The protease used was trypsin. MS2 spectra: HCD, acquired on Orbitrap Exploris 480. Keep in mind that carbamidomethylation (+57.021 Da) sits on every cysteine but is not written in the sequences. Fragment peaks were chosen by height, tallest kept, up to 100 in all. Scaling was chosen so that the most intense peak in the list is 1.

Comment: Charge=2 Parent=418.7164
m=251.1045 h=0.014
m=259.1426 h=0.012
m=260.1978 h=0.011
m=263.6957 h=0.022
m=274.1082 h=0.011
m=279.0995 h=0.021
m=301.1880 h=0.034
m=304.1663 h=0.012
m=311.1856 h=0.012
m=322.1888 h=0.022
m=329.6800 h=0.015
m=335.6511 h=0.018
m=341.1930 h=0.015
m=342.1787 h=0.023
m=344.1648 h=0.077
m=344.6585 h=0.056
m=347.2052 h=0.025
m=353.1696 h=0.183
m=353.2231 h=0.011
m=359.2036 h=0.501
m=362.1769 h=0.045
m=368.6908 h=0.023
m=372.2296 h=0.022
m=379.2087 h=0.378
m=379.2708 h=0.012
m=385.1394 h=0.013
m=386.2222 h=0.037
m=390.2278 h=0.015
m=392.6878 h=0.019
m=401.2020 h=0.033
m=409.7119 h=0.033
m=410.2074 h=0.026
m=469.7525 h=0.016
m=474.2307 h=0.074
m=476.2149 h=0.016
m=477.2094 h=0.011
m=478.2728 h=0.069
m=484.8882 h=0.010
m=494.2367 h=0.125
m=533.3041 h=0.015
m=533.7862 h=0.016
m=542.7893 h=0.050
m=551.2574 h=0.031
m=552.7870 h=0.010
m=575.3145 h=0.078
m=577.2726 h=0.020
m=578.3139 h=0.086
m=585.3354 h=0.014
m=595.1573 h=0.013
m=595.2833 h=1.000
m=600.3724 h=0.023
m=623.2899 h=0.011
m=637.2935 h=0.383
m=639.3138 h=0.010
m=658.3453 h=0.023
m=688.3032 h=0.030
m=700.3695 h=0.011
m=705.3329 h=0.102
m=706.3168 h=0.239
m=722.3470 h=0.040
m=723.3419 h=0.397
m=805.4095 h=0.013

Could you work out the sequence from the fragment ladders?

For the precursor at m/z 418.7164 in charge state 2+, the neutral mass is 835.418 Da.

Series: y; read from: C-terminus; start: water plus a proton (19.018):
y2 322.1888: +303.1710 = a gap consistent with F + R
y3 379.2087: +57.0199 = G
y4 494.2367: +115.0280 = D
y5 595.2833: +101.0466 = T
y6 723.3419: +128.0586 = Q
Remaining mass between the last y ion and MH+: 113.08 = L/I

Combined: LQTDG(303.1710 Da). These steps give only the mass of each gap. Each L may be isoleucine.

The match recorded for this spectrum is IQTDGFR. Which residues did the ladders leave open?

Gap 303.1710 -> FR (303.170)
Its calculated mass is 835.419 Da, and the precursor gives 835.418.

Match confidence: confident
Annotated peaks:
322.1888 → y2
353.1696 → y6-H2O++
362.1769 → y6++
379.2087 → y3
409.7119 → p-H2O++
410.2074 → p-NH3++
477.2094 → y4-NH3
494.2367 → y4
577.2726 → y5-H2O
595.2833 → y5
705.3329 → y6-H2O
706.3168 → y6-NH3
723.3419 → y6